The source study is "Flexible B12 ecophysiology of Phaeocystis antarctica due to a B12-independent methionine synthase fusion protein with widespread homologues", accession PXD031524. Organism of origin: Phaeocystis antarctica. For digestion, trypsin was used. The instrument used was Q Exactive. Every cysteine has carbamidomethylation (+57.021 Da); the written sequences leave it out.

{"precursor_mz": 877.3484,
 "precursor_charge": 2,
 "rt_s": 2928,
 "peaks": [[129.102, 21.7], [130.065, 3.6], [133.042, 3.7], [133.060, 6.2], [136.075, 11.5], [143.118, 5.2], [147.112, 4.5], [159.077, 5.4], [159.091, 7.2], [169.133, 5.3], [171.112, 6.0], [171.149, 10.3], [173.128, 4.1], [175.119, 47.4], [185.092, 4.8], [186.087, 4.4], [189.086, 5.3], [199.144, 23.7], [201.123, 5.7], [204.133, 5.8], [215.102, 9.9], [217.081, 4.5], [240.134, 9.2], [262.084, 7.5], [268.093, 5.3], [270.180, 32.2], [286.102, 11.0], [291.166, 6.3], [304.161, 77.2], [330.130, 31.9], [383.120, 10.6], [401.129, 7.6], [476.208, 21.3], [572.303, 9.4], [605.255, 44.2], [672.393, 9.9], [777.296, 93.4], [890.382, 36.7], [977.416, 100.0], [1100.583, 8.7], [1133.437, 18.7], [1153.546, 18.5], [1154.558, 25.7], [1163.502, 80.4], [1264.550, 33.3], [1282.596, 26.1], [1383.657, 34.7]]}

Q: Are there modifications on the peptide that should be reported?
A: None.

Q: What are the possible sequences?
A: VDDCTWSLGDEGDER [0.99]

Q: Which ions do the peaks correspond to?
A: [(175.119, "y1 +R"), (304.161, "y2 +E"), (476.208, "y4 +GD"), (605.255, "y5 +E"), (890.382, "y8 +LGD"), (1163.502, "y10 +WS"), (1264.550, "y11 +T"), (215.102, "b2 +VD"), (330.130, "b3 +D"), (777.296, "b6 +CTW"), (977.416, "b8 +SL"), (143.118, "int LG-CO"), (171.112, "int LG"), (173.128, "int SL-CO"), (201.123, "int SL"), (262.084, "int CT"), (133.042, "Imm-C(cam)"), (159.091, "Imm-W")]

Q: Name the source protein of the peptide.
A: Nuclear migration protein nudC (PANT1444_LOCUS14304, A0A7S0HR82), residues 223 to 237.

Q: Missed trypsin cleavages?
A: No, none.